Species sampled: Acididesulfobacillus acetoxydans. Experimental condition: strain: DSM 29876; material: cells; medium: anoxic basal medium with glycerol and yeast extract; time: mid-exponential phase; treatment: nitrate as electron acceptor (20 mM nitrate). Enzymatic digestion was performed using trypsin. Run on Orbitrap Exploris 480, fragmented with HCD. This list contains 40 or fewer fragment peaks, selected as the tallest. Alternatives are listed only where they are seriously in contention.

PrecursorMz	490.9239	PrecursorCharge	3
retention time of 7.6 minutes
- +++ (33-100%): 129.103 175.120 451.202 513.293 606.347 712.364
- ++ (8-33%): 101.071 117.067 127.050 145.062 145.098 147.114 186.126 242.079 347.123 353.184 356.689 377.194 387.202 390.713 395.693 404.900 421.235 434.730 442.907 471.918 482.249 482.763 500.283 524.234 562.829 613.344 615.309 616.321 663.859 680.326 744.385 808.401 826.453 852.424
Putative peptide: GSDSVGKKPDLPDR - 99%
Theoretical neutral mass: 1469.7474 Da; Error: +1.7 ppm; Source protein: Polysaccharide biosynthesis protein (DEACI_0991, A0A8S0W239); Location: 88-101; Organism: Acididesulfobacillus acetoxydans
Peak identities: 712.364 is y6, 513.293 is y9^2+, 175.120 is y1, 606.347 is y11^2+, 663.859 is y12^2+, 500.283 is y4, 186.126 is internal GK, 387.202 is y3, 562.829 is y10^2+, 242.079 is b3-H2O, 442.907 is y12^3+, 117.067 is a2, 471.918 is y13^3+, 145.062 is b2, 615.309 is y5, 356.689 is y6^2+, 127.050 is b2-H2O, 347.123 is b4